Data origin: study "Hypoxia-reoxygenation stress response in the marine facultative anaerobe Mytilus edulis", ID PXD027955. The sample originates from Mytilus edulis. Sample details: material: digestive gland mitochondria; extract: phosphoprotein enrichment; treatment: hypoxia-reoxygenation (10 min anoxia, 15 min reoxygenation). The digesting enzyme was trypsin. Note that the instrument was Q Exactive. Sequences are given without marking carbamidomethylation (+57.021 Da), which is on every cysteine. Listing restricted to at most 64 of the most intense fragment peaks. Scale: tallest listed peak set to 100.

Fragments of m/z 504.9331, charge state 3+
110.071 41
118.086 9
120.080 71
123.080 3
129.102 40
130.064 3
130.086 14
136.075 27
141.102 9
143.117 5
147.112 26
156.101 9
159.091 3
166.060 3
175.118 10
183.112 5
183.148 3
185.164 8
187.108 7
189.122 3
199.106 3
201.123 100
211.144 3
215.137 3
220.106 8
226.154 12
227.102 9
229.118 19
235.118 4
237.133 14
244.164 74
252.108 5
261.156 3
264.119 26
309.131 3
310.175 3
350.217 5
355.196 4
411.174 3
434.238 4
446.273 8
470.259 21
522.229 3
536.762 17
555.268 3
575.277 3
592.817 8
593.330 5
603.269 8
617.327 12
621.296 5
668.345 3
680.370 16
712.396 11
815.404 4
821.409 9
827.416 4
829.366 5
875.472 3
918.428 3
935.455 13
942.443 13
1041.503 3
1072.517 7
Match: DLIVHNGFFPEPK [99%]
Formula: C72H105N17O19; Calculated mass: 1511.7773 Da; Error: +0.1 ppm; Bonds covered: 9 of 12; Source protein: MLH3 (Q94618); Protein positions: 42-54; Species: Mytilus edulis; Neutral mass: 1511.777 Da
Peaks accounted for:
- 110.071: imm(H)
- 120.080: imm(F)
- 129.102: y1-H2O
- 130.086: y1-NH3
- 147.112: y1
- 187.108: y3++
- 199.106: internal-PE-CO
- 201.123: a2
- 226.154: y2-H2O
- 227.102: internal-PE
- 229.118: b2
- 237.133: internal-VH
- 244.164: y2
- 252.108: internal-HN
- 309.131: internal-HNG
- 350.217: internal-IVH
- 355.196: y3-H2O
- 470.259: y4
- 536.762: y9++
- 617.327: y5
- 821.409: y7
- 918.428: y8-NH3
- 935.455: y8
- 1072.517: y9